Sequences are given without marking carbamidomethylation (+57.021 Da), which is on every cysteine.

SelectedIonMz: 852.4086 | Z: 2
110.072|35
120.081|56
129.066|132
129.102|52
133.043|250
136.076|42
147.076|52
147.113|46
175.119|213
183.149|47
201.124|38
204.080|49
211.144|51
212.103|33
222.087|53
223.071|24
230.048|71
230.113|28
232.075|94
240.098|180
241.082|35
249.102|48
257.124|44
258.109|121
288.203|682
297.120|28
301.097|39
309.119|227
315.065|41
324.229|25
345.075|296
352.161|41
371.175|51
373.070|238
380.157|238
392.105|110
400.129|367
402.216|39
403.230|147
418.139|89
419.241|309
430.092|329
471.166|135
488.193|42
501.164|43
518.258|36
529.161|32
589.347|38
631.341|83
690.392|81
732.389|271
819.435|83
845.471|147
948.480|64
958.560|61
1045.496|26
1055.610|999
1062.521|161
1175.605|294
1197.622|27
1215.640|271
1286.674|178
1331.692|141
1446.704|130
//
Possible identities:
1. EQCACPLLTLDDIR (0.99)
Calculated monoisotopic mass: 1702.8018 Da
Bond coverage: 12 of 13
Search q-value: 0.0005
Precursor neutral mass: 1702.803 Da
Residues whose order the peaks leave open: E1-Q2
Peak identities: 133.043 (imm. C(cam)), 175.119 (y1), 183.149 (PL-CO internal), 204.080 (CA-CO internal), 211.144 (PL internal), 230.113 (a2), 232.075 (CA internal), 240.098 (b2-H2O), 241.082 (b2-NH3), 258.109 (b2), 288.203 (y2), 324.229 (PLL internal), 371.175 (CPL internal), 392.105 (CAC internal), 400.129 (b3-H2O), 403.230 (y3), 418.139 (b3), 471.166 (b4-H2O), 518.258 (y4), 631.341 (y5), 732.389 (y6), 845.471 (y7), 958.560 (y8), 1055.610 (y9), 1197.622 (y10-H2O), 1215.640 (y10), 1286.674 (y11), 1446.704 (y12)

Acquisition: Organisms in this study: Spodoptera frugiperda and Trichoplusia ni. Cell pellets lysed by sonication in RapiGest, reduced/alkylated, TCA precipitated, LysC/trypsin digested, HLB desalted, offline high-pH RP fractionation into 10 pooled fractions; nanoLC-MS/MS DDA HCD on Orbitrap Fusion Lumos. Experimental condition: strain: Sf21; material: cells; extract: tryptic peptides, high pH reversed-phase prefractionated; method: MaxQuant Andromeda peak list, HCD FTMS. The protease here was trypsin. Processing: isotope clusters collapsed and converted to charge 1; other peaks left as measured.